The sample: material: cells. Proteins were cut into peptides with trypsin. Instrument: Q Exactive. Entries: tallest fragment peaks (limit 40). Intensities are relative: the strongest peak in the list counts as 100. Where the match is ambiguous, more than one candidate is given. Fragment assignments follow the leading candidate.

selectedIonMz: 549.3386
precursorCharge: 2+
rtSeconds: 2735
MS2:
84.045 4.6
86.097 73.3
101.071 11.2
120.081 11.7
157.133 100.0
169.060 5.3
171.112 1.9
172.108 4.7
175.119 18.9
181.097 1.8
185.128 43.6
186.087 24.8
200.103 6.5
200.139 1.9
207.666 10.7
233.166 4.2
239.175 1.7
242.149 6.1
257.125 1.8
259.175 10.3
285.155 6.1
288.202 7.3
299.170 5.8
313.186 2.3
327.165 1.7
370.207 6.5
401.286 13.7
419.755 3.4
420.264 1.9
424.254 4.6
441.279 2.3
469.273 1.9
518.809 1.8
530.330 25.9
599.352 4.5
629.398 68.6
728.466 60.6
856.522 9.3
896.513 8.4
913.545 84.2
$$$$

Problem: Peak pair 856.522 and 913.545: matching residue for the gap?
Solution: A residue mass of 57.021, that of glycine (G), matches the observed gap of 57.023.

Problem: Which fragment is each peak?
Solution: 175.119 y(1)+ | 288.202 y(2)+ | 401.286 y(3)+ | 530.330 y(4)+ | 629.398 y(5)+ | 728.466 y(6)+ | 856.522 y(7)+ | 913.545 y(8)+ | 185.128 b(2)+ | 242.149 b(3)+ | 370.207 b(4)+ | 469.273 b(5)+ | 896.513 y(8)-NH3+ | 157.133 a(2)+ | 441.279 a(5)+ | 171.112 int. LG | 186.087 int. GQ | 285.155 int. GQV | 299.170 int. LGQ | 84.045 imm. E-H2O | 86.097 imm. L/I | 101.071 imm. Q

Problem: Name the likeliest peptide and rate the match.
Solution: ALGQVVEILR, 99%